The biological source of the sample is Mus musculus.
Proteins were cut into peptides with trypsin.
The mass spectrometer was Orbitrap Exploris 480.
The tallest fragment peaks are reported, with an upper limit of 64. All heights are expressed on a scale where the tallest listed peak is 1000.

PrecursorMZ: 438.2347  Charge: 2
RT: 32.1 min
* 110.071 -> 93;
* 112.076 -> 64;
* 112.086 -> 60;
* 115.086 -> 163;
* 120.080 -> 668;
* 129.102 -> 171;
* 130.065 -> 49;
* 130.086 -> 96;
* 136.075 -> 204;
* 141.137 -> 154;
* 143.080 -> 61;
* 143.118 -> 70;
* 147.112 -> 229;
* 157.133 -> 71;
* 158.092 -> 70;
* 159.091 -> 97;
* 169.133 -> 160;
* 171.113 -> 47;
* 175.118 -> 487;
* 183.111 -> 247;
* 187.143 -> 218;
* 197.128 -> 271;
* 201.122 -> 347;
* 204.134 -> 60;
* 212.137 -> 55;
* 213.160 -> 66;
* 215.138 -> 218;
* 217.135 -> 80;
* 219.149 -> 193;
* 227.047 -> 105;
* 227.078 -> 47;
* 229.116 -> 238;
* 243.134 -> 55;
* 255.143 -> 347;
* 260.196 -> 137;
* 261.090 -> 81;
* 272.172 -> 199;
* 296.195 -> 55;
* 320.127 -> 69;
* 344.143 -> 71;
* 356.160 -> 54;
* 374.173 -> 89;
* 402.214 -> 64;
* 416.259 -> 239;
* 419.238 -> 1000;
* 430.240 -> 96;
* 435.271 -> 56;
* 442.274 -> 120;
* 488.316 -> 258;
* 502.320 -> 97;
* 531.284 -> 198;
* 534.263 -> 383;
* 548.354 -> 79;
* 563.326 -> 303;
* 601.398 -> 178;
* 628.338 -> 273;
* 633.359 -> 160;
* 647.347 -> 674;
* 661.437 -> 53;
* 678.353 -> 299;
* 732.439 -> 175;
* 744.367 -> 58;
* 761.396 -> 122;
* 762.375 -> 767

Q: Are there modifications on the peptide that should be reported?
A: Modifications to report: none.

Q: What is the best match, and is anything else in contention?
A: LDLDFPR 0.99

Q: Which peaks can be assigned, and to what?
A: R-NH3 immonium = 112.086 | F immonium = 120.080 | y1-NH3 = 158.092 | y1 = 175.118 | a2 = 201.122 | b2 = 229.116 | y2-NH3 = 255.143 | y2 = 272.172 | int DLD = 344.143 | y3-NH3 = 402.214 | y3 = 419.238 | y4 = 534.263 | y5 = 647.347 | y6-H2O = 744.367 | y6 = 762.375

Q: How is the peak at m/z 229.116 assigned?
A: At m/z 229.116: b2, corresponding to the first 2 residues (LD), charge 1+.

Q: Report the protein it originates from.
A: Integrin alpha-L (Itgal, P24063), residues 815 to 821.

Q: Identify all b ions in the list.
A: b2.